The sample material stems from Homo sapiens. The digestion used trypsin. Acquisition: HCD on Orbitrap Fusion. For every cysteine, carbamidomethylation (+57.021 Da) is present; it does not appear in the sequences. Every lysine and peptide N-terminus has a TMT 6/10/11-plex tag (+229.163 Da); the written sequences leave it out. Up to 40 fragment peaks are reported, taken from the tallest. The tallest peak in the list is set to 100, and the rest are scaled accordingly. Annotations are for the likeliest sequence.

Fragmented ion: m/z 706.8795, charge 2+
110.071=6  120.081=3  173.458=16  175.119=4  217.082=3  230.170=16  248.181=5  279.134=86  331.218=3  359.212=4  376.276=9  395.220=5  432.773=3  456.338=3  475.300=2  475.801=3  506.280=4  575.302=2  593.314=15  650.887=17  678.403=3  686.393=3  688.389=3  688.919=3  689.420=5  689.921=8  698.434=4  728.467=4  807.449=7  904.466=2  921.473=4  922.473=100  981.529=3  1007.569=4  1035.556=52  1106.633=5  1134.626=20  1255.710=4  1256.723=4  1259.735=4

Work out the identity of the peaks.
120.081 = imm. F, 217.082 = internal TD, 230.170 = whole tag, 279.134 = y2, 331.218 = a1, 359.212 = b1, 506.280 = b2, 575.302 = b3-H2O, 593.314 = b3, 688.389 = b4-H2O, 807.449 = b5, 904.466 = b6-H2O, 922.473 = b6, 1035.556 = b7, 1106.633 = a8, 1134.626 = b8

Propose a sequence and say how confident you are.
EFSITDLVPY
Chance of being right: 99%

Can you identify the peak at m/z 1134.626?
m/z 1134.626 is assigned as b8, that is, the first 8 residues (EFSITDLV), charge 1+.

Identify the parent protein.
Heat shock 70 kDa protein 4L (HSPA4L, O95757), residues 391 to 400.

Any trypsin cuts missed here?
Missed sites: 0.

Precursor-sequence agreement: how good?
Computed m/z 706.8792, giving +0.5 ppm error.